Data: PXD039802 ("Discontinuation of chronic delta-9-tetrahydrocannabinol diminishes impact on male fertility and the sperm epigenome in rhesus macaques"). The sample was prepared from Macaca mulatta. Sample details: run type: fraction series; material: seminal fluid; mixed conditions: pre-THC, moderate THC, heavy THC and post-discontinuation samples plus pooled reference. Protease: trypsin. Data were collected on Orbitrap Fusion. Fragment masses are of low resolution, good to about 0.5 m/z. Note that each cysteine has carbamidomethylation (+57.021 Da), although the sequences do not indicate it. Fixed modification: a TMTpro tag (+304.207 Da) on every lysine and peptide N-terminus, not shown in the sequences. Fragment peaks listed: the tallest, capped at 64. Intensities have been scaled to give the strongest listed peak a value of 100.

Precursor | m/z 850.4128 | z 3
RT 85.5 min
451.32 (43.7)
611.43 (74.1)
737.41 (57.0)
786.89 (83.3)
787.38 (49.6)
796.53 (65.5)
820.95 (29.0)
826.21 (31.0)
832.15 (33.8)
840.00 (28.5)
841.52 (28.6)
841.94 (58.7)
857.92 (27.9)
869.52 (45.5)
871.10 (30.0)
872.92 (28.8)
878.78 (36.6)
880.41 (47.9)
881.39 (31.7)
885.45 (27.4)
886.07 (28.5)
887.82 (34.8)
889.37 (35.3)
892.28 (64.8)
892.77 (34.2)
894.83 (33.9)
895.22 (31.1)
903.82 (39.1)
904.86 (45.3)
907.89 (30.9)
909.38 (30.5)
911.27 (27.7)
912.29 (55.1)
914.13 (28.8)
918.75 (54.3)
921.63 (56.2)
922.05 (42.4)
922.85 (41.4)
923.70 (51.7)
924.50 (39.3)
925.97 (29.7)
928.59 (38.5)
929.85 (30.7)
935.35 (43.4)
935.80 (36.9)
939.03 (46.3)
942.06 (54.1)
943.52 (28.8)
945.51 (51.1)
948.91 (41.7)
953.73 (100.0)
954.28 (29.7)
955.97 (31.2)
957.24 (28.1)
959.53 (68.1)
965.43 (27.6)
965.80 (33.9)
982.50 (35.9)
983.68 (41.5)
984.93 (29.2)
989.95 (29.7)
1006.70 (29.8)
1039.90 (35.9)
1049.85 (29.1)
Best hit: DCGMTPFYQSVYGQCK, 0.90
Molecular formula: C99[13C]14H171N23[15N]4O33S3
Calculated monoisotopic mass: 2548.2046 Da
Intensity explained: 12%
Bonds covered: 6 of 15
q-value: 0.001
Assigned peaks: 451.32 -> y(1), 611.43 -> y(2), 796.53 -> y(4), 959.53 -> y(5), 957.24 -> y(13)^2, 869.52 -> b(5)